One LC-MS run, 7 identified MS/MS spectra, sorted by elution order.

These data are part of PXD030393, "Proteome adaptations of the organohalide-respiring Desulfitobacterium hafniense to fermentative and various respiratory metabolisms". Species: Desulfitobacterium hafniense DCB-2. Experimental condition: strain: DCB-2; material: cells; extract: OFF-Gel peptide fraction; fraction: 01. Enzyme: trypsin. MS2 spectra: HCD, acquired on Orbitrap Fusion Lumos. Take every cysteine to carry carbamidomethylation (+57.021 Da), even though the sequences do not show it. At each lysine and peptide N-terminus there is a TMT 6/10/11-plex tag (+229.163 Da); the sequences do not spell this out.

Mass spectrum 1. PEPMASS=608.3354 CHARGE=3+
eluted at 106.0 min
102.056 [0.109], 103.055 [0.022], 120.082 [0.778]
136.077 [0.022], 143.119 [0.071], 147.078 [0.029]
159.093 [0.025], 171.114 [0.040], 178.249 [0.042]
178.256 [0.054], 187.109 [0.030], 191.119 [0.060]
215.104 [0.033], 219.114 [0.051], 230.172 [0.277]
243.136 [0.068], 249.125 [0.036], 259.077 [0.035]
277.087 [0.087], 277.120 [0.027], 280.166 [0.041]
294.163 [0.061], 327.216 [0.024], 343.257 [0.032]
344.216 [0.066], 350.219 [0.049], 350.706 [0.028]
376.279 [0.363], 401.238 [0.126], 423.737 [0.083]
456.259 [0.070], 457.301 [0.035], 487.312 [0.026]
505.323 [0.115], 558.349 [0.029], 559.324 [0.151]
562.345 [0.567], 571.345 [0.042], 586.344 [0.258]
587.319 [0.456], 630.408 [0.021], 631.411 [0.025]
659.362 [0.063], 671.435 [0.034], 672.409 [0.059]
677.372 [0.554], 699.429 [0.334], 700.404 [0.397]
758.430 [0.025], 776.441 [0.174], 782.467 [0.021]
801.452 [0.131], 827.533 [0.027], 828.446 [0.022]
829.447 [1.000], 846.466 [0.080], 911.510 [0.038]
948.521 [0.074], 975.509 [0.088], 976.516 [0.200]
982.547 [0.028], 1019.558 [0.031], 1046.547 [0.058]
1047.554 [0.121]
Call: NGWLEFAVDGEK
Probability: 0.99
From protein: Aspartyl/glutamyl-tRNA(Asn/Gln) amidotransferase subunit B (gatB, B8FP47)
Assignments: Imm-E = 102.06 | Imm-F = 120.08 | AV-CO internal = 143.12 | Imm-W = 159.09 | AV internal = 171.11 | VD-CO internal = 187.11 | FA-CO internal = 191.12 | VD internal = 215.10 | FA internal = 219.11 | intact tag = 230.17 | LE internal = 243.14 | EF-CO internal = 249.13 | EF internal = 277.12 | b1 = 344.22 | y1 = 376.28 | b2 = 401.24 | y2-H2O = 487.31 | y2 = 505.32 | a3 = 559.32 | y3 = 562.35 | b3 = 587.32 | y4-H2O = 659.36 | a4 = 672.41 | y4 = 677.37 | b4 = 700.40 | y5-H2O = 758.43 | y5 = 776.44 | a5 = 801.45 | b5 = 829.45 | a6 = 948.52 | b6 = 976.52 | a7 = 1019.56 | b7 = 1047.55

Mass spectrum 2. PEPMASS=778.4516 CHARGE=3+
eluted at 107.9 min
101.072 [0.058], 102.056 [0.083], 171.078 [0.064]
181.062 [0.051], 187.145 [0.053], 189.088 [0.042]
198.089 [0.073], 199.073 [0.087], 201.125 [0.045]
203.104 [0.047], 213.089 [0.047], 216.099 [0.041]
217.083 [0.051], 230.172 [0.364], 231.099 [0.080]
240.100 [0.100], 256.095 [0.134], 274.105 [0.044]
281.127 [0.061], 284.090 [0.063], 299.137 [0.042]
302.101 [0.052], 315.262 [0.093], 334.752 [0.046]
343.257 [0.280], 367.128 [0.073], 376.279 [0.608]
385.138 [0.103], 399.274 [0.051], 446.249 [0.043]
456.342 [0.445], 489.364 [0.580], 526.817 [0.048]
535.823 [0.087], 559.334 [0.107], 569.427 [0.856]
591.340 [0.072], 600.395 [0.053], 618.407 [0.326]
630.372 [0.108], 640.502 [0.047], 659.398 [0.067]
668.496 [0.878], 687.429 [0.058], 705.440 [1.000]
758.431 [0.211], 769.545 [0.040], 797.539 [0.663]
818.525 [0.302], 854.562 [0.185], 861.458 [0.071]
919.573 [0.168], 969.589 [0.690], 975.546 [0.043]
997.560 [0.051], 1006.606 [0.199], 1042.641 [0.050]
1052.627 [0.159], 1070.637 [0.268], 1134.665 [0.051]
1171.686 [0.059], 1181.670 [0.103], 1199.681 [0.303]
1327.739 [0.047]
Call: IILVEGDTEQSTLSELK
Probability: 0.99
From protein: ATP-dependent endonuclease of the OLD family-like protein (Dhaf_4449, B8FVQ2)
Assignments: Imm-Q = 101.07 | Imm-E = 102.06 | ST-H2O internal = 171.08 | ST internal = 189.09 | QS-H2O internal = 198.09 | DT-H2O internal = 199.07 | LS internal = 201.13 | TE-CO internal = 203.10 | TE-H2O internal = 213.09 | QS internal = 216.10 | DT internal = 217.08 | intact tag = 230.17 | TE internal = 231.10 | GDT-H2O internal = 256.10 | GDT internal = 274.11 | EGD-H2O internal = 284.09 | EGD internal = 302.10 | a1 = 315.26 | b1 = 343.26 | y1 = 376.28 | b2 = 456.34 | y2 = 489.36 | b3 = 569.43 | y3-H2O = 600.40 | y3 = 618.41 | a4 = 640.50 | b4 = 668.50 | y4-H2O = 687.43 | y4 = 705.44 | a5 = 769.55 | b5 = 797.54 | y5 = 818.53 | b6 = 854.56 | y6 = 919.57 | b7 = 969.59 | y7 = 1006.61 | a8 = 1042.64 | b8-H2O = 1052.63 | b8 = 1070.64 | y8 = 1134.67 | a9 = 1171.69 | b9-H2O = 1181.67 | b9 = 1199.68 | b10 = 1327.74

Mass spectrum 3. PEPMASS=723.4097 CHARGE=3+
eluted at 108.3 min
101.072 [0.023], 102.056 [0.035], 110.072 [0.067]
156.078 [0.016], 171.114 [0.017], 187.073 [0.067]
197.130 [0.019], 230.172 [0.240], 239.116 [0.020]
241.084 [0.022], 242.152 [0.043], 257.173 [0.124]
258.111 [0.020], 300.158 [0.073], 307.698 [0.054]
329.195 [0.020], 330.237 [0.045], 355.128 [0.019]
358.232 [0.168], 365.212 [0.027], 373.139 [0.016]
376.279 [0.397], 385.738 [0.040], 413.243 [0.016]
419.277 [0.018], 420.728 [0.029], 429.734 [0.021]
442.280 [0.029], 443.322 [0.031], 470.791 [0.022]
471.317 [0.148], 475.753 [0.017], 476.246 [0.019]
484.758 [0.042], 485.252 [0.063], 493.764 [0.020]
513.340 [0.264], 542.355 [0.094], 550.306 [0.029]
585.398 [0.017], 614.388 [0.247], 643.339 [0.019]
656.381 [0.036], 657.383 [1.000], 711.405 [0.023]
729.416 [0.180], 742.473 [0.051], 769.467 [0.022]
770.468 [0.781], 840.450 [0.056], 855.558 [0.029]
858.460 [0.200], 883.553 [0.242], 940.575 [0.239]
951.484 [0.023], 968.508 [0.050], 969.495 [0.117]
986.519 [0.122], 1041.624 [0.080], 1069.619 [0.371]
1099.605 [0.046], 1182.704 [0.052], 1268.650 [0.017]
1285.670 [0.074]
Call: QIADLIGEIQEDTHK
Probability: 0.99
From protein: Methyl-accepting chemotaxis sensory transducer with Cache sensor (Dhaf_0079, B8FY43)
Assignments: Imm-Q = 101.07 | Imm-E = 102.06 | Imm-H = 110.07 | IG internal = 171.11 | AD internal = 187.07 | intact tag = 230.17 | TH internal = 239.12 | IQ internal = 242.15 | y2++ = 257.17 | QE internal = 258.11 | IAD internal = 300.16 | y3++ = 307.70 | a1 = 330.24 | QED-H2O internal = 355.13 | b1 = 358.23 | y4++ = 365.21 | QED internal = 373.14 | y1 = 376.28 | IADL internal = 413.24 | y5-H2O++ = 420.73 | y5++ = 429.73 | a2 = 443.32 | b2 = 471.32 | y6-H2O++ = 484.76 | y6-NH3++ = 485.25 | y6++ = 493.76 | y2 = 513.34 | b3 = 542.36 | y7++ = 550.31 | y3 = 614.39 | y9++ = 643.34 | b4 = 657.38 | y4-H2O = 711.41 | y4 = 729.42 | a5 = 742.47 | b5 = 770.47 | y5-H2O = 840.45 | a6 = 855.56 | y5 = 858.46 | b6 = 883.55 | b7 = 940.58 | y6-H2O = 968.51 | y6-NH3 = 969.50 | y6 = 986.52 | a8 = 1041.62 | b8 = 1069.62 | y7 = 1099.61 | b9 = 1182.70 | y9-NH3 = 1268.65 | y9 = 1285.67

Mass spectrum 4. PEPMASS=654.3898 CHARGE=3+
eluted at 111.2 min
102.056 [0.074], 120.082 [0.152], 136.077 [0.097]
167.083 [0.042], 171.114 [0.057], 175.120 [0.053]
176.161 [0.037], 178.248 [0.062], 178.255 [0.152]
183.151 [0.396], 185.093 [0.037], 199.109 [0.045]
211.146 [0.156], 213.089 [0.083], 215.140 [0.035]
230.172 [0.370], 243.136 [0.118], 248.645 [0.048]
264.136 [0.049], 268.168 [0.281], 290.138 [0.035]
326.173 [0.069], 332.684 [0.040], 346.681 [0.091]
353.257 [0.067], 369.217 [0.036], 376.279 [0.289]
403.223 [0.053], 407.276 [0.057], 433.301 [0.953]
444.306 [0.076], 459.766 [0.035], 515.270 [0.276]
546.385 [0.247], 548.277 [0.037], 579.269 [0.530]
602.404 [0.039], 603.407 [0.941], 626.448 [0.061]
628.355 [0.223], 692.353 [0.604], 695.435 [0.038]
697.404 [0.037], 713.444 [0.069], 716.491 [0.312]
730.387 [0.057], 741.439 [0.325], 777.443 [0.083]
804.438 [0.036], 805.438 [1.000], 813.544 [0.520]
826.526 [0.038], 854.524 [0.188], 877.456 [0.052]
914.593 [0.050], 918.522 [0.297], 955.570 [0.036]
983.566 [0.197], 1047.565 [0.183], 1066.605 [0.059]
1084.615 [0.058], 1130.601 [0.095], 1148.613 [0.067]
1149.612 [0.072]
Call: SM(ox)DLLLETPLGIGK
Probability: 0.99
From protein: Transcriptional regulator, CdaR (Dhaf_0545, B8FUW6)
Assignments: Imm-E = 102.06 | LG internal = 171.11 | PL-CO internal = 183.15 | TP internal = 199.11 | PL internal = 211.15 | LE-CO internal = 215.14 | intact tag = 230.17 | LE internal = 243.14 | PLG internal = 268.17 | TPLG internal = 369.22 | y1 = 376.28 | y6++ = 407.28 | y2 = 433.30 | b3-CH4SO = 515.27 | y3 = 546.39 | b3 = 579.27 | y4 = 603.41 | b4-CH4SO = 628.36 | b4 = 692.35 | y5 = 716.49 | b5-CH4SO = 741.44 | a5 = 777.44 | b5 = 805.44 | y6 = 813.54 | b6-CH4SO = 854.52 | y7 = 914.59 | b6 = 918.52 | b7-CH4SO = 983.57 | b7 = 1047.57 | b8-CH4SO = 1084.62 | b8-H2O = 1130.60 | b8 = 1148.61 | b8 isotope = 1149.61

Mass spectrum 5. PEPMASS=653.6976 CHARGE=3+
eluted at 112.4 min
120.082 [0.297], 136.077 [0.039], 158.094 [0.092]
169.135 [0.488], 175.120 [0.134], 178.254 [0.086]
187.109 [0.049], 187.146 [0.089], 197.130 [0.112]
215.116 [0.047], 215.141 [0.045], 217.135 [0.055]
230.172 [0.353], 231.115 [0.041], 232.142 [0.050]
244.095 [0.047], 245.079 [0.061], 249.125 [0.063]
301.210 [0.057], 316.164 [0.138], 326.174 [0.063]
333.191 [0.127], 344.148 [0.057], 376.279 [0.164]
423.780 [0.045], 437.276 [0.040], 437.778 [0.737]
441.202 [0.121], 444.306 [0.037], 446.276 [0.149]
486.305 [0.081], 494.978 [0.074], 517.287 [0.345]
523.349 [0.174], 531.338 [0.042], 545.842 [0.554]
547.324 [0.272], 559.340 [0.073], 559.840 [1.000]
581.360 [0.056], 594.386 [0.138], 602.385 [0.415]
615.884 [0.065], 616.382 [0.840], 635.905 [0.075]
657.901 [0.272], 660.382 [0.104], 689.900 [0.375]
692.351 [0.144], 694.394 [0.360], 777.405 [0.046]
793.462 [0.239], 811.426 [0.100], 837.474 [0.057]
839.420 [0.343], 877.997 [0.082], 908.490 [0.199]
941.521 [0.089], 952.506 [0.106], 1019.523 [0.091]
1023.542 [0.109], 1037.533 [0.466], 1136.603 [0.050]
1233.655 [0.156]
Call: FEEGFIAVNEAFK
Probability: 0.90
From protein: Chromosome partition protein Smc (smc, Q24U48)
Assignments: Imm-F = 120.08 | intact tag = 230.17 | y1 = 376.28 | y2 = 523.35 | y3 = 594.39 | b4 = 692.35 | a5 = 811.43 | y5 = 837.47 | b5 = 839.42 | b6 = 952.51 | b7 = 1023.54

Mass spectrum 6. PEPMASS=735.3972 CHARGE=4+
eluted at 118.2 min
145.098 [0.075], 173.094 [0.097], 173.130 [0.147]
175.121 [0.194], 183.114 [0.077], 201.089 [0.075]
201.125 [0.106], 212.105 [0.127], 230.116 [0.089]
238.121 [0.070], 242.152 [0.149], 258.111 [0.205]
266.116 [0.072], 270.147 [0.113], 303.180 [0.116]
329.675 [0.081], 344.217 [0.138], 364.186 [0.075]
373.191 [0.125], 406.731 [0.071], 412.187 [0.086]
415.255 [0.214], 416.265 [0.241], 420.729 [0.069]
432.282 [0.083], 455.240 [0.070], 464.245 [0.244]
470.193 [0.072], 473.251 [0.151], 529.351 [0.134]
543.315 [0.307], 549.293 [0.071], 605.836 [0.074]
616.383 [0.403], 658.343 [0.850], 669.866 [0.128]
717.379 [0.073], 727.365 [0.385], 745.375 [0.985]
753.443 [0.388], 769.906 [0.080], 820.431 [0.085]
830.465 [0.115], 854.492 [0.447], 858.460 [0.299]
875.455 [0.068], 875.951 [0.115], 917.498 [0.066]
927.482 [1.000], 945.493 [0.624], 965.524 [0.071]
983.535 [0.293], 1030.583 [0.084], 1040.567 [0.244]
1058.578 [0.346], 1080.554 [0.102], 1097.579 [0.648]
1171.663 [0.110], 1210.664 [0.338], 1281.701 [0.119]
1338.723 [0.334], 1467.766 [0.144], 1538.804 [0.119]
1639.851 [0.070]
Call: NAQDSISLIQTAEGALNETHSILQR
Probability: 0.99
From protein: Flagellin (Dhaf_4189, B8FTV4)
Assignments: TA-CO internal = 145.10 | TA internal = 173.09 | SI-CO internal = 173.13 | y1 = 175.12 | SI-H2O internal = 183.11 | AE internal = 201.09 | SI internal = 201.13 | QT-H2O internal = 212.11 | QT internal = 230.12 | IQ internal = 242.15 | AEG internal = 258.11 | y2 = 303.18 | b1 = 344.22 | b2 = 415.26 | y3 = 416.27 | y4 = 529.35 | b3 = 543.32 | y9++ = 549.29 | y10++ = 605.84 | y5 = 616.38 | b4 = 658.34 | y12++ = 669.87 | a5 = 717.38 | b5-H2O = 727.37 | b5 = 745.38 | y6 = 753.44 | y14++ = 769.91 | y15++ = 820.43 | a6 = 830.47 | y7 = 854.49 | b6 = 858.46 | y16-H2O++ = 875.46 | y16-NH3++ = 875.95 | a7 = 917.50 | b7-H2O = 927.48 | b7 = 945.49 | y8-H2O = 965.52 | y8 = 983.54 | a8 = 1030.58 | b8-H2O = 1040.57 | b8 = 1058.58 | y9-NH3 = 1080.55 | y9 = 1097.58 | b9 = 1171.66 | y10 = 1210.66 | y11 = 1281.70 | y12 = 1338.72 | y13 = 1467.77 | y14 = 1538.80 | y15 = 1639.85

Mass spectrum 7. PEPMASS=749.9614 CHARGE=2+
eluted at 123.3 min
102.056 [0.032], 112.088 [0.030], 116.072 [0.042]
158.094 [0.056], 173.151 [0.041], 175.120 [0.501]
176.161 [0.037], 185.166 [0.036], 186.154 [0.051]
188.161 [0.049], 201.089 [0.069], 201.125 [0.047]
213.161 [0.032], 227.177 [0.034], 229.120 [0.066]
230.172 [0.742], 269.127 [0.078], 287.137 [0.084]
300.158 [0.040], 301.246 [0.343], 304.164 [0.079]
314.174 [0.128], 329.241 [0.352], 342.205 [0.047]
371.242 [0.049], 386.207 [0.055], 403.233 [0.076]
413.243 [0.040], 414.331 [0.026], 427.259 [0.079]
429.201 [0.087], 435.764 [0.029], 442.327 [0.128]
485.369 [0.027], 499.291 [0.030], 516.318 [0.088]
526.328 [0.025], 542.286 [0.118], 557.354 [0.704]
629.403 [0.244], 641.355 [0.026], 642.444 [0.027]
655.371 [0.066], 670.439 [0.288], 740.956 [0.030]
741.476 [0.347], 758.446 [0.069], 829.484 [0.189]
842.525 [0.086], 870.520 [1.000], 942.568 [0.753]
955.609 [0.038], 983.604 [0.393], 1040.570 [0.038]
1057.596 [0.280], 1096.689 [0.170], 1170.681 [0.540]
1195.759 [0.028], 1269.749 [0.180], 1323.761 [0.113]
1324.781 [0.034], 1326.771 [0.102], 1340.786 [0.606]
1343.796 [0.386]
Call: VLDIAEILVER
Probability: 0.99
From protein: 4Fe-4S ferredoxin-type domain-containing protein (Dhaf_2860, B8FXG4)
Assignments: Imm-E = 102.06 | Imm-R-NH3 = 112.09 | y1-NH3 = 158.09 | y1 = 175.12 | LV-CO internal = 185.17 | AE internal = 201.09 | LD-CO internal = 201.13 | LV internal = 213.16 | IL internal = 227.18 | LD internal = 229.12 | intact tag = 230.17 | y2-NH3 = 287.14 | DIA internal = 300.16 | a1 = 301.25 | y2 = 304.16 | IAE internal = 314.17 | b1 = 329.24 | LDI internal = 342.21 | y3-NH3 = 386.21 | y3 = 403.23 | LDIA internal = 413.24 | a2 = 414.33 | IAEI internal = 427.26 | DIAE internal = 429.20 | b2 = 442.33 | y4-NH3 = 499.29 | y4 = 516.32 | b3 = 557.35 | y5 = 629.40 | a4 = 642.44 | b4 = 670.44 | parent-H2O++ = 740.96 | b5 = 741.48 | y6 = 758.45 | y7 = 829.48 | a6 = 842.53 | b6 = 870.52 | y8 = 942.57 | a7 = 955.61 | b7 = 983.60 | y9-NH3 = 1040.57 | y9 = 1057.60 | b8 = 1096.69 | y10 = 1170.68 | b9 = 1195.76